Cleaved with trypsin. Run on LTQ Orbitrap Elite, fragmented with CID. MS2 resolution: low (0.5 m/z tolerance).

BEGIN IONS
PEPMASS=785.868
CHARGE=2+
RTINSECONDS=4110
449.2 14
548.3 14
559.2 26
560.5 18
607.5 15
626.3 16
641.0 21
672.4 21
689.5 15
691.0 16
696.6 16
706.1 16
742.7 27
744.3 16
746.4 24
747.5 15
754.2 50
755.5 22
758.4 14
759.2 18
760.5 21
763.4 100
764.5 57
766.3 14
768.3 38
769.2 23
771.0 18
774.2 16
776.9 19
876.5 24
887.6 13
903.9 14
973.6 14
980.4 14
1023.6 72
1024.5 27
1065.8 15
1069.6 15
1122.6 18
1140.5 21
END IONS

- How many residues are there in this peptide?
  A total of 15 residues.

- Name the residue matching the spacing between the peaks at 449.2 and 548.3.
  Observed difference: 99.1. Matching residue: valine (V). Residue mass: 99.1.

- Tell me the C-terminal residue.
  Arginine, written R.

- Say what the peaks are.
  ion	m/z
y6	559.2
y8	763.4
y9	876.5
y10	1023.6
y11	1122.6
b4	449.2
b5	548.3
b10	1069.6
b11	1140.5
p-H2O++	776.9
y8 isotope	764.5
y10 isotope	1024.5

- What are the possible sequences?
  DFDAVFLGM(+15.99)GAQAGR
Probability: 99%

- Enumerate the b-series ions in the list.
  b4, b5, b10 and b11.

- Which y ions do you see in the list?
  y6, y8, y9, y10 and y11.